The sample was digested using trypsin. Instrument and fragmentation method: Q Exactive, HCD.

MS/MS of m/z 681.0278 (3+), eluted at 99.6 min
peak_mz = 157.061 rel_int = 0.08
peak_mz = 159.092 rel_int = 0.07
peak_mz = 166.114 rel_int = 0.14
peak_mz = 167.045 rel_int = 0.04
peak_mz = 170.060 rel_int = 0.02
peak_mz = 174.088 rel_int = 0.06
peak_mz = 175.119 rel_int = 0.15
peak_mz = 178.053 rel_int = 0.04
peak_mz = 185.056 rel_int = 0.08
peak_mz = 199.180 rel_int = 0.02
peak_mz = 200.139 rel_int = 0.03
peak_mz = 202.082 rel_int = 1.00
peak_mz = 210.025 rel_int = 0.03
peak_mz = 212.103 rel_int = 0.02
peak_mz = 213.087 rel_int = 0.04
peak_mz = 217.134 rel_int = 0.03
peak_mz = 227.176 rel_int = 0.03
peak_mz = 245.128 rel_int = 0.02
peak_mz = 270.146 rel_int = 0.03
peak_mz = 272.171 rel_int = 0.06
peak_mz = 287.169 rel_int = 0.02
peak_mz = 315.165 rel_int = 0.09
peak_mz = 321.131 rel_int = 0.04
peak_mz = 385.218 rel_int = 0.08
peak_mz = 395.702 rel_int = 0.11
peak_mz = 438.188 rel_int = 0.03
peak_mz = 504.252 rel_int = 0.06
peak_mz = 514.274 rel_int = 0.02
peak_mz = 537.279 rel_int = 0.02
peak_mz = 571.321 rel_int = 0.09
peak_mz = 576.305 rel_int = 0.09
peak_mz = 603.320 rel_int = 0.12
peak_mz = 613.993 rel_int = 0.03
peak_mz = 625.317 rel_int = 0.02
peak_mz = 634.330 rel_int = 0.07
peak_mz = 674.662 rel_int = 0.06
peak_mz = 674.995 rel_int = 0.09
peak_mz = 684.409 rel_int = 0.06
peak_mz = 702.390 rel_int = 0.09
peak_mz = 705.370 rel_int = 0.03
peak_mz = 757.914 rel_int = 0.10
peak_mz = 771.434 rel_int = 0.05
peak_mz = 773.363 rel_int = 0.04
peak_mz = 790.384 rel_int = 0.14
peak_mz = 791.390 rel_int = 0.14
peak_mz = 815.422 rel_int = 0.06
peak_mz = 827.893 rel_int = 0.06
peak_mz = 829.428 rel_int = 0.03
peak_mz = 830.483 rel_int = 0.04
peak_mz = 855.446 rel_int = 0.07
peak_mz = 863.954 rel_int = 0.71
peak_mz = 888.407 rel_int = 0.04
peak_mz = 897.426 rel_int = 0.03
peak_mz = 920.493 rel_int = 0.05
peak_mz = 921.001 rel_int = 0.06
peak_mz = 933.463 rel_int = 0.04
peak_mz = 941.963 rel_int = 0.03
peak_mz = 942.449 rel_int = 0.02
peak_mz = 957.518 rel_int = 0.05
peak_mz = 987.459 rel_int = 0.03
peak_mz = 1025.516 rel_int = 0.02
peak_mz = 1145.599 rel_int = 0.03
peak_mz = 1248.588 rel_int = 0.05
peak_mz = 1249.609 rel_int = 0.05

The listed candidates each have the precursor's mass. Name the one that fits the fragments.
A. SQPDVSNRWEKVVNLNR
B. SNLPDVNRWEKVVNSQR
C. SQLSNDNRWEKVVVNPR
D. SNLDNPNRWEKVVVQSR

Answer: B (SNLPDVNRWEKVVNSQR). Matched fragment ions of the b and y series: 2 for A, 12 for B, 2 for C and 5 for D.

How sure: 99%
Interpreted peaks: 159.092 imm W, 174.088 a2, 175.119 y1, 185.056 b2-NH3, 202.082 b2, 213.087 internal PD, 287.169 a3, 315.165 b3, 504.252 y4, 576.305 y14+++, 603.320 y5, 702.390 y6, 757.914 y12++, 815.422 y13++, 830.483 y7, 855.446 y14-NH3++, 863.954 y14++, 920.493 y15++, 921.001 y15++ iso1, 1145.599 y9